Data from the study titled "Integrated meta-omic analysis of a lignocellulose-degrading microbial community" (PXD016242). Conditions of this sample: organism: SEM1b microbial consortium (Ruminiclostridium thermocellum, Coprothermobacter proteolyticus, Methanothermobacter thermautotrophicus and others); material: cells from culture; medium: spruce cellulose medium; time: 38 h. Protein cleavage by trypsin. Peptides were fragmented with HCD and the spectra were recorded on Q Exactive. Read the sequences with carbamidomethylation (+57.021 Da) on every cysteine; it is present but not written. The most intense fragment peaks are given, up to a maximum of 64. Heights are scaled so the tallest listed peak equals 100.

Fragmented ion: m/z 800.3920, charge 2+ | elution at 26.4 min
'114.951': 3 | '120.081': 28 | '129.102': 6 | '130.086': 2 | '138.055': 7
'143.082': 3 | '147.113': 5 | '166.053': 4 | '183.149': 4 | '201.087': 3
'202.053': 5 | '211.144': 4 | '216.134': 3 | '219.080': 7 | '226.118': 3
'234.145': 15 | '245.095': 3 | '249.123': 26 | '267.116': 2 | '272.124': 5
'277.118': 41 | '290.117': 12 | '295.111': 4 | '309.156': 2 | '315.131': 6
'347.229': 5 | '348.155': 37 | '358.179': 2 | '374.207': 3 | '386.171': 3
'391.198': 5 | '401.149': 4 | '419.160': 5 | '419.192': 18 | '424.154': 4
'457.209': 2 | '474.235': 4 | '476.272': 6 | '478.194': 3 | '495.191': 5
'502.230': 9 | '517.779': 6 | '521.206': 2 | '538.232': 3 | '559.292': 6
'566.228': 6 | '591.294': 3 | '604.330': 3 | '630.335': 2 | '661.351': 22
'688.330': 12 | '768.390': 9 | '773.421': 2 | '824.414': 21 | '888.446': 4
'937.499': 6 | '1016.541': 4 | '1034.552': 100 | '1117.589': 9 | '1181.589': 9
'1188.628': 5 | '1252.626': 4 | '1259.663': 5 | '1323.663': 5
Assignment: FEAAM[Oxidation]PLYGNE[Methyl]ISK
Est. probability: 65%
Observed mass: 1598.769 Da
Fragment matches: 120.081 (F immonium), 129.102 (y1-H2O), 130.086 (y1-NH3), 143.082 (internal AA), 147.113 (y1), 183.149 (internal PL-CO), 201.087 (internal EA), 211.144 (internal PL), 216.134 (y2-H2O), 219.080 (internal AM[Oxidation]), 234.145 (y2), 245.095 (internal M[Oxidation]P), 249.123 (a2), 272.124 (internal EAA), 277.118 (b2), 290.117 (internal AAM[Oxidation]), 315.131 (internal GNE[Methyl]), 347.229 (y3), 348.155 (b3), 358.179 (internal M[Oxidation]PL), 374.207 (internal PLY), 391.198 (a4), 419.160 (internal EAAM[Oxidation]), 419.192 (b4), 478.194 (internal YGNE[Methyl]), 502.230 (b5-CH4SO), 517.779 (y9^2+), 538.232 (a5), 566.228 (b5), 591.294 (y10^2+), 604.330 (y5), 661.351 (y6), 688.330 (internal PLYGNE[Methyl]), 768.390 (precursor-CH4SO^2+), 824.414 (y7), 937.499 (y8), 1016.541 (y9-H2O), 1034.552 (y9), 1117.589 (y10-CH4SO), 1181.589 (y10), 1188.628 (y11-CH4SO), 1252.626 (y11), 1259.663 (y12-CH4SO), 1323.663 (y12)